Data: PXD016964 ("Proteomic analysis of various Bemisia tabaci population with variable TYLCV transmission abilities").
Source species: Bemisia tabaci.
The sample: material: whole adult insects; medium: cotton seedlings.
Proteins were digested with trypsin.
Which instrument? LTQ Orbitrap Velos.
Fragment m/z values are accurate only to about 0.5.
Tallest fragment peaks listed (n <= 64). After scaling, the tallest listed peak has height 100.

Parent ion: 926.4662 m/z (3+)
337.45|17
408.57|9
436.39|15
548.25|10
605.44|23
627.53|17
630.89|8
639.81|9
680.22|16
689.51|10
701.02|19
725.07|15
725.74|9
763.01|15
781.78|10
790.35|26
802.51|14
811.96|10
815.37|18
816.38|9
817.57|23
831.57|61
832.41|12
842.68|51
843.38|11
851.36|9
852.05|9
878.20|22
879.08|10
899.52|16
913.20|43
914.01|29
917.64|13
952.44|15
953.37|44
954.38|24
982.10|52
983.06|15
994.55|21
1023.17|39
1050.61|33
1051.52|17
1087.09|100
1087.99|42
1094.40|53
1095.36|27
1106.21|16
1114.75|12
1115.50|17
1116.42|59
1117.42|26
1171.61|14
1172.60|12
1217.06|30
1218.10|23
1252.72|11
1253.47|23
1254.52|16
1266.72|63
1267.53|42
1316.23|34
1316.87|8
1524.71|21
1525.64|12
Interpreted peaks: y7+ at 790.35 | y8+ +Y at 953.37 | y9+ +Y at 1116.42 | y10+ +H at 1253.47 | y14++ at 842.68 | y17++ +HAA at 982.10 | y18++ +H at 1050.61 | y19++ +E at 1115.50 | y20++ +L at 1171.61 | b7+ at 815.37 | b7++ at 408.57 | b8+ +H at 952.44 | b10+ +AA at 1094.40 | b12++ +PS at 639.81 | b13++ +V at 689.51 | b14+ +F at 1524.71 | b14++ at 763.01 | b15++ +H at 831.57 | b17++ +YY at 994.55 | b18++ +G at 1023.17 | b19++ +Q at 1087.09 | b19+++ at 725.07 | b21++ +PY at 1217.06 | b22++ +V at 1266.72 | b23++ +V at 1316.23 | b12-H2O++ at 630.89 | b13-H2O++ at 680.22 | y16++ or b16++ at 913.20 | b7+ isotope at 816.38 | y8+ isotope at 954.38 | b10+ isotope at 1095.36 | y9+ isotope at 1117.42 | y10+ isotope at 1254.52 | b14+ isotope at 1525.64
Call: (pyro)-QPQVLEHHAAPSVFHYYGQPYVVK [very high]
Precursor error: +0.2 ppm
Matched intensity: 67%
Bonds covered: 17 of 23
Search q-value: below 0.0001
Residues the ladder does not order: Q1-V4, P11-S12, P20-Y21